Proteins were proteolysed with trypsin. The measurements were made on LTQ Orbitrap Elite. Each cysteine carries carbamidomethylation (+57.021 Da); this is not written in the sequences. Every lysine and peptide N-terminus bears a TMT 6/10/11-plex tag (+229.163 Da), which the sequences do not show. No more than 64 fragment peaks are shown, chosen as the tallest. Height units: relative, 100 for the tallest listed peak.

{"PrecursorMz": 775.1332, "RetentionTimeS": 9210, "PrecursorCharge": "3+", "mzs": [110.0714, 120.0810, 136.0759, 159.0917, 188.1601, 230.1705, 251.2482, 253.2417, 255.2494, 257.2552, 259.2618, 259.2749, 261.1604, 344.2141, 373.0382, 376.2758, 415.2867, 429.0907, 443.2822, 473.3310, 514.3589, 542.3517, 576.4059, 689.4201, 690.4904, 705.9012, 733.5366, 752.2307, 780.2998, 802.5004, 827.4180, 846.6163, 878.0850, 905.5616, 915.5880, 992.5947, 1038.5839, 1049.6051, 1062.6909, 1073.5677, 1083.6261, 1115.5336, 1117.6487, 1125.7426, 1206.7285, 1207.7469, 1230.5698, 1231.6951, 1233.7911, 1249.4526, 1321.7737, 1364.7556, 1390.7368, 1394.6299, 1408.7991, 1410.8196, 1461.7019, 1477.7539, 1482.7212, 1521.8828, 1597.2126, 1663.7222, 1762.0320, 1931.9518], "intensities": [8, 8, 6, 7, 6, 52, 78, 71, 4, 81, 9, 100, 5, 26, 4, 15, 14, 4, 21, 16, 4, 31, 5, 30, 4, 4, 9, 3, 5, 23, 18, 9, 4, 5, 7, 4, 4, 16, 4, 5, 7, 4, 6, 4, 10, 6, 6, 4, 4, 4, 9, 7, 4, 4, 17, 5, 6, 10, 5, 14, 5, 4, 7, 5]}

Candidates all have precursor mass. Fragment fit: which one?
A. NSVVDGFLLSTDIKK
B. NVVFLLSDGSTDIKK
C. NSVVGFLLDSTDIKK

It's B: NVVFLLSDGSTDIKK. Counting the matched b and y ions gives 6 for A, 16 for B and 7 for C.

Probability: 99%
Identified fragments: {"cleaved tag": 230.17, "b3": 542.35, "b4": 689.42, "b1": 344.21, "b5": 802.50, "b2": 443.28, "y9": 1408.80, "y1": 376.28, "a2": 415.29, "y10": 1521.88, "y7": 1206.73, "b12": 1477.75, "y2": 733.54, "y3": 846.62, "y8": 1321.77, "imm F": 120.08, "b6": 915.59, "b8": 1117.65, "y5": 1062.69, "a3": 514.36}